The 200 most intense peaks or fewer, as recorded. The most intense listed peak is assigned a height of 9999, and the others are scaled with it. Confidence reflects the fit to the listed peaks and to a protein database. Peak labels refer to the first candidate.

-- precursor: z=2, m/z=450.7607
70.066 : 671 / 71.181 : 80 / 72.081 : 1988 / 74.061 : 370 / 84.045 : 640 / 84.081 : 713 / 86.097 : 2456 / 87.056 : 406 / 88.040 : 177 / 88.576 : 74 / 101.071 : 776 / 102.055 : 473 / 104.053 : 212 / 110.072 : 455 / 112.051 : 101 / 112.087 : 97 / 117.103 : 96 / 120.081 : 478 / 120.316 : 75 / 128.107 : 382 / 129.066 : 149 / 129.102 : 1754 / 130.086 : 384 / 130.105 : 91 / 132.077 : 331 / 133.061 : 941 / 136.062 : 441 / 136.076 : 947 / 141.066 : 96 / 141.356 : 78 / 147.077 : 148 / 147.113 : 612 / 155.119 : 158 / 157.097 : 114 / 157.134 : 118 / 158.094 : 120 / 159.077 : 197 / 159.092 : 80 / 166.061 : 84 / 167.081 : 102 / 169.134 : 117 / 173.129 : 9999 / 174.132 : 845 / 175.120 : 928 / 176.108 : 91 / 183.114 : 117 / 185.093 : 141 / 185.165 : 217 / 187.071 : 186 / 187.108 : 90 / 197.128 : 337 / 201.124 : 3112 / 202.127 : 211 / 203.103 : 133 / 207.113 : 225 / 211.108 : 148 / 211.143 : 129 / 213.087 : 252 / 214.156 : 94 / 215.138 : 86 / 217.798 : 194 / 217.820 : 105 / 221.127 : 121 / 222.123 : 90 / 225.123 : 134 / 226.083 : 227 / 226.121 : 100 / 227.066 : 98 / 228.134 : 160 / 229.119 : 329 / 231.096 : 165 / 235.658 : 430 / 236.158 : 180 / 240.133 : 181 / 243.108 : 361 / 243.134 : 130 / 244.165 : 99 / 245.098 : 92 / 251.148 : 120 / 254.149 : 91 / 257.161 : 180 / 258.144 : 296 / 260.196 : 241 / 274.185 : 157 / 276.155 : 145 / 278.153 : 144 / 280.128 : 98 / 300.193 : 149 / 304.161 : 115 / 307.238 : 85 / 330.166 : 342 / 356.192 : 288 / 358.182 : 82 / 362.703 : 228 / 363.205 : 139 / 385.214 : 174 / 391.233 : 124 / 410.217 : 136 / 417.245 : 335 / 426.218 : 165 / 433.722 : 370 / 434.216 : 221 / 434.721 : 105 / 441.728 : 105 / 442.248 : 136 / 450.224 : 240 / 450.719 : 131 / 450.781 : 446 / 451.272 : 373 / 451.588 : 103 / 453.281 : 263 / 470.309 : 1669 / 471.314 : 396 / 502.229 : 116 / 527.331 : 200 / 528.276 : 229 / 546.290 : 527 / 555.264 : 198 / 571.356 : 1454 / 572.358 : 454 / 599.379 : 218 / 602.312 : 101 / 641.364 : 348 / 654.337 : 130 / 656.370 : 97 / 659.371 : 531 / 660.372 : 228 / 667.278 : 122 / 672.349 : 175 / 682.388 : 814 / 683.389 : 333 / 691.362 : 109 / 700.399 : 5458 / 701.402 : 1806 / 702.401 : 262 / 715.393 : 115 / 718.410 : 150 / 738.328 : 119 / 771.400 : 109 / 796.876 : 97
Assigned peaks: 70.07 -> imm(P) | 72.08 -> imm(V) | 74.06 -> a1 | 84.05 -> imm(E-H2O) | 102.06 -> imm(E) | 112.09 -> imm(R-NH3) | 158.09 -> y1-NH3 | 169.13 -> internal PV-CO | 173.13 -> a2 | 174.13 -> a2 iso1 | 175.12 -> y1 | 183.11 -> b2-H2O | 197.13 -> internal PV | 201.12 -> b2 | 202.13 -> b2 iso1 | 203.10 -> internal ET-CO | 211.11 -> internal VE-H2O | 213.09 -> internal ET-H2O | 229.12 -> internal VE | 231.10 -> internal ET | 235.66 -> y4²⁺ | 236.16 -> y4²⁺ iso1 | 257.16 -> y2-NH3 | 274.19 -> y2 | 330.17 -> b3 | 391.23 -> y7-H2O²⁺ | 442.25 -> prec-NH3²⁺ | 453.28 -> y4-NH3 | 470.31 -> y4 | 471.31 -> y4 iso1 | 571.36 -> y5 | 572.36 -> y5 iso1 | 682.39 -> y6-H2O | 683.39 -> y6-H2O iso1 | 700.40 -> y6 | 701.40 -> y6 iso1 | 702.40 -> y6 iso2
Peptide matches:
1. TVETPVVR, very high
Calculated mass: 899.5076 Da
Error: -0.9 ppm
Intensity explained: 58%
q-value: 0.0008
Protein match: Damage-control phosphatase ARMT1 (Armt1, A6H630)
Protein's organism: Mus musculus
Measured neutral mass: 899.507 Da
Order taken from the database: T1-V2, P5-V6

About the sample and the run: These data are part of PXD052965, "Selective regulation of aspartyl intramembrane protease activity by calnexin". This one is from Mus musculus. Conditions of this sample: material: testis; treatment: immunoprecipitation with anti-SPPL2c beads; extract: 0.5% DDM lysate, on-bead tryptic digest. The proteins were cleaved with trypsin. Measurements were performed with Q Exactive HF as the instrument.